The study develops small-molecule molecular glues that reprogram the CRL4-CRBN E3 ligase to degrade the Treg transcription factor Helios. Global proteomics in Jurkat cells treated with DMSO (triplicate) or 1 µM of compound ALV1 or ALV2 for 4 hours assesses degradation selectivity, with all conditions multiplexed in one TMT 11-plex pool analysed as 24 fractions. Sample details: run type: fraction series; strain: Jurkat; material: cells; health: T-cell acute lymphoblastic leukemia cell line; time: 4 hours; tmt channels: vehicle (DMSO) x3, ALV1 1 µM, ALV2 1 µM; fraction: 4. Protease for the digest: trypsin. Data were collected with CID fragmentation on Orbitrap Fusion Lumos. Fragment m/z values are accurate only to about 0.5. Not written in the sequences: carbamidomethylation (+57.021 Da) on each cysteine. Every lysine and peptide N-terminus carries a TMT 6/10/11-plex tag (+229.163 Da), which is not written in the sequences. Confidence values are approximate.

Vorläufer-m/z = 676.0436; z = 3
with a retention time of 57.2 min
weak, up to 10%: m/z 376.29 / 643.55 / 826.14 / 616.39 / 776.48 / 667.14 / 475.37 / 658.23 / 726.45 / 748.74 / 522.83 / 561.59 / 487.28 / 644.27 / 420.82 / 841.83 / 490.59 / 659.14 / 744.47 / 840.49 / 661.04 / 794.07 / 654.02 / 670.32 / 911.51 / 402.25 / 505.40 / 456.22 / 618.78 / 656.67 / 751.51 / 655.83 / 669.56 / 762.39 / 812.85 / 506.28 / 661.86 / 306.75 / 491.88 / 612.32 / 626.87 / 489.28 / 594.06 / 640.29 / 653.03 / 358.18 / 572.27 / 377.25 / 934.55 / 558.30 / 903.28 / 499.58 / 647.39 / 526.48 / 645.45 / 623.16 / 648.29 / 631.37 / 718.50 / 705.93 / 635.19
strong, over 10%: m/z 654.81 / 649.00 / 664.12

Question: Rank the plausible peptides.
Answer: GDITPLM[+15.9949]AAANGGHVK (confidence 0.99)

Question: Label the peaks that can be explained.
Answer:
y11-NH3^2+ 649.00
y1 376.29
b15^2+ 826.14
b4 616.39
b14^2+ 776.48
y2 475.37
y5 726.45
b8^2+ 522.83
y6 840.49
y7 911.51
b2 402.25
y4 669.56
y3^2+ 306.75
y8^2+ 491.88
y3 612.32
y1 isotope 377.25

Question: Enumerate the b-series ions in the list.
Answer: b2, b4, b8, b14 and b15.

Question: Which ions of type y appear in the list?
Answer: y1, y2, y3, y4, y5, y6, y7 and y8.